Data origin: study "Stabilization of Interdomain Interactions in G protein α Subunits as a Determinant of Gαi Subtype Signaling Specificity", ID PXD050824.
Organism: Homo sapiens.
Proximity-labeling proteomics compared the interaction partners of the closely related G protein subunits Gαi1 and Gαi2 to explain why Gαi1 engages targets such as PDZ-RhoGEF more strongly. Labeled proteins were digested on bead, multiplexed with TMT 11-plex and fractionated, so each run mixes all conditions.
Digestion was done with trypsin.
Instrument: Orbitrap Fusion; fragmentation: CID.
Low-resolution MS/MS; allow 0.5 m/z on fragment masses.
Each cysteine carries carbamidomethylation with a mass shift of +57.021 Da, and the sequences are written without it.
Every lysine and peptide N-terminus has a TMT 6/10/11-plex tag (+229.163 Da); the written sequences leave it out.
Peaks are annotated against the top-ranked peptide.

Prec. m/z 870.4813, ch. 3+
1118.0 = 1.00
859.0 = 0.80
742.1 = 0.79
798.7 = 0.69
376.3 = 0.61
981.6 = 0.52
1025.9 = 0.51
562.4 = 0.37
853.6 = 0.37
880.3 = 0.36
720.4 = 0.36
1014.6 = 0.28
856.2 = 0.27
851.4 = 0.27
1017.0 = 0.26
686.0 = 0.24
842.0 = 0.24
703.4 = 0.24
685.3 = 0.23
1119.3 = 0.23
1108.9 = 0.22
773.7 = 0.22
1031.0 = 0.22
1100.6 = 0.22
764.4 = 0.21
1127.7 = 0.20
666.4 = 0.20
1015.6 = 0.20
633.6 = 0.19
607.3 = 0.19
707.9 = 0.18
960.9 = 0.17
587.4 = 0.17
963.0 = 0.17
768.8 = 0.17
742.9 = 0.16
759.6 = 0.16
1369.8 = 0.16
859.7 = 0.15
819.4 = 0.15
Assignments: 376.3: y1, 587.4: y3-H2O, 607.3: b10(2+), 685.3: b12(2+), 703.4: y4-NH3, 720.4: y4, 742.1: b13(2+), 798.7: b14(2+), 851.4: y5, 880.3: b15(2+), 1014.6: y6, 1015.6: y6 isotope, 1100.6: b9, 1108.9: b19-H2O(2+), 1118.0: b19(2+), 1127.7: y7, 1369.8: b12
Likeliest peptide: VANAESLN(+0.98)AIGVLIYMDQTK (confidence 0.45); else VAN(+0.98)AESLNAIGVLIYMDQTK (confidence 0.40)
The peaks do not settle the modification site.
Source protein: Transferrin receptor protein 1 (TFRC, P02786) | Neutral mass: 2608.422 Da